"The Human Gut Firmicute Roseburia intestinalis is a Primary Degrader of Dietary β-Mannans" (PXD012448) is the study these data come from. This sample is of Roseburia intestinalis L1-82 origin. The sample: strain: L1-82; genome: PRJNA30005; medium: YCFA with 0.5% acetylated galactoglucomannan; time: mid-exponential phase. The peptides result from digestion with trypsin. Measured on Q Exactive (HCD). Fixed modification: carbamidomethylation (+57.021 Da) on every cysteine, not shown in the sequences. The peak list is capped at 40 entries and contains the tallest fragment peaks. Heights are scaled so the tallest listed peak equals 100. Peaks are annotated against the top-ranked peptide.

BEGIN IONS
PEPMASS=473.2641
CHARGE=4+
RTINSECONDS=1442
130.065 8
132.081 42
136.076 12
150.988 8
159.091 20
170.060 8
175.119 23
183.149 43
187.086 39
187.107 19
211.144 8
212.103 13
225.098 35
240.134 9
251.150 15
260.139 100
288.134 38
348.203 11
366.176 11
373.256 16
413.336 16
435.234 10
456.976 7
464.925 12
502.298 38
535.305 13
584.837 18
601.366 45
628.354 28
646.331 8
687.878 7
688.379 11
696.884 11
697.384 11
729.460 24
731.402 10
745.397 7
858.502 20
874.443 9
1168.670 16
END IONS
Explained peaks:
175.119	y1 +R
373.256	y3 +VV
502.298	y4 +E
601.366	y5 +V
729.460	y6 +K
858.502	y7 +E
1168.670	y10 +PNV
584.837	y10++
628.354	y11++ +S
696.884	y12++ +H
464.925	y12+++
288.134	b2 +TW
687.878	y12-H2O++
260.139	a2
183.149	PL-CO internal
211.144	PL internal
212.103	PN internal
225.098	HS internal
251.150	LH internal
348.203	PLH internal
435.234	PLHS internal
646.331	PLHSPN internal
159.091	imm W
688.379	y12-H2O++ iso1
697.384	y12++ iso1
Proposed peptide: TWPLHSPNVEKVEVVR
Probability: 99%
Close rivals: none in contention
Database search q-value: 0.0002
Protein match: Large ribosomal subunit protein bL19 (rplS, C7GEV1)
Species: Roseburia intestinalis
Precursor neutral mass: 1889.027 Da